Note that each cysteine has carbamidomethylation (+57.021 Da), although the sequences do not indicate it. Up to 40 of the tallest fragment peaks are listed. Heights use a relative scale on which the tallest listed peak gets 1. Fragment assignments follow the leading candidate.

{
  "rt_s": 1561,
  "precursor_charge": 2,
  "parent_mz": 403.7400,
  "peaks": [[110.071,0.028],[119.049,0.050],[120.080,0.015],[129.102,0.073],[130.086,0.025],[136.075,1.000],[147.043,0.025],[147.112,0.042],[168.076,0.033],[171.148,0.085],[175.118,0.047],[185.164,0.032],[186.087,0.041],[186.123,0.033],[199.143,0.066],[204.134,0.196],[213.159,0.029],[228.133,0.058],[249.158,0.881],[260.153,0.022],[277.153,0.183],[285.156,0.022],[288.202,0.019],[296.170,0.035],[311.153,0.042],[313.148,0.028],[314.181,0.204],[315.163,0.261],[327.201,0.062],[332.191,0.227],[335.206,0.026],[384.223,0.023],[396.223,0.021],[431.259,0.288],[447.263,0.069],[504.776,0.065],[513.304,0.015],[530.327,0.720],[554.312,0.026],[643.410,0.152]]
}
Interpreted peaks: 136.08 immonium Y, 249.16 a2+, 530.33 y5+, 431.26 y4+, 315.16 y3-NH3+, 332.19 y3+, 314.18 y3-H2O+, 204.13 y2+, 277.15 b2+, 643.41 y6+, 171.15 int. VV-CO, 129.10 y1-H2O+, 199.14 int. VV, 327.20 int. VVQ, 228.13 int. VQ, 147.11 y1+, 186.09 int. QG, 186.12 y2-H2O+, 185.16 int. LV-CO, 213.16 int. LV, 130.09 y1-NH3+, 384.22 int. VVQG, 285.16 int. VQG, 513.30 y5-NH3+
Peptide matches:
* YLVVQGK 99%
Formula: C38H63N9O10 | Error: -5.4 ppm | Cleavages seen: 6 of 6 | Protein: Methionine--tRNA ligase, cytoplasmic (MARS1, P56192) | Position in protein: 102-108 | Protein's organism: Homo sapiens | Measured neutral mass: 805.465 Da | Stretches of unproven order: none

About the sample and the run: In terms of species, the sample is from Homo sapiens. Ion dissociation was performed by HCD.